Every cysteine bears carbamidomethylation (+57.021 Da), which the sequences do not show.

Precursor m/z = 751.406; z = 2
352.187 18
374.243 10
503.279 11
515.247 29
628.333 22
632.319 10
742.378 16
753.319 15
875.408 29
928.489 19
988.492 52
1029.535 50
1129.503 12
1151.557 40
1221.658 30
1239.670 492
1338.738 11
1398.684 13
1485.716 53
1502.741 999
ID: YVPLTYNK(hib)VYR
P(correct): 0.40
Matched peaks: 1239.670 is y9 | 1029.535 is y7 | 1221.658 is y9-H2O | 928.489 is y6 | 1338.738 is y10

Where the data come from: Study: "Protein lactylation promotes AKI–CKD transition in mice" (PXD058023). Source species: Mus musculus. Sample details: material: kidney. Proteins were subjected to digestion with trypsin. Mass spectrometer used: timsTOF Pro. These are deconvoluted peaks, so an ion of higher charge, the precursor included, can appear at its 1+ m/z.